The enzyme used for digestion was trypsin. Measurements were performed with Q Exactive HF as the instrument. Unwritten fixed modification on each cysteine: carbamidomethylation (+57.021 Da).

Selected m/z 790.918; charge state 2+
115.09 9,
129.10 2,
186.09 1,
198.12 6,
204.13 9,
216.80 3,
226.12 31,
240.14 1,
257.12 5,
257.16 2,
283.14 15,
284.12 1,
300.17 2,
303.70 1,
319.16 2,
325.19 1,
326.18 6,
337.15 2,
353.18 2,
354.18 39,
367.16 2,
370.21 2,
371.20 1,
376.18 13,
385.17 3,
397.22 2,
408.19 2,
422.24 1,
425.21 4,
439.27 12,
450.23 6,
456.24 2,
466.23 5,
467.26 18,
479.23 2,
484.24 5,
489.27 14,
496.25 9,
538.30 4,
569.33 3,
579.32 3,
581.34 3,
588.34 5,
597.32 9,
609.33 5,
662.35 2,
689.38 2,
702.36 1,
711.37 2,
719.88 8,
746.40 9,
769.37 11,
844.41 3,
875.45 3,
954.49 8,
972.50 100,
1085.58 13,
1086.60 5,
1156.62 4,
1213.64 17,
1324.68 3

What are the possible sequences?
AAPQGAIPEGTVIGDGK, probability 0.99

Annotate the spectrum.
ion	m/z
y10	972.50
internal APQG	354.18
internal PQ	226.12
internal PQGAI	467.26
y13	1213.64
internal PQG	283.14
y5	489.27
y11	1085.58
y4	376.18
b6	496.25
a2	115.09
y8	746.40
y2	204.13
internal PEGTVI	597.32
y10-18	954.49
y15(2+)	719.88
internal PQ-28	198.12
internal PEGTV	484.24
y6	588.34
internal QGA	257.12
b7	609.33
b5	425.21
y12	1156.62
a7	581.34
y9	875.45
internal PEGT	385.17
y14-17	1324.68
y15-17(2+)	711.37
b6-17	479.23
y1-18	129.10
b5-17	408.19
a5	397.22
y14-18(2+)	662.35
y3	319.16
internal QGAI	370.21
y7	689.38
internal PEG	284.12
b3	240.14
internal QG	186.09

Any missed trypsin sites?
None present.

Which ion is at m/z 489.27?
The ion observed at m/z 489.27 is y5. It represents the last 5 residues (IGDGK), charge 1+.

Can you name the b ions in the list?
b3, b5, b6 and b7.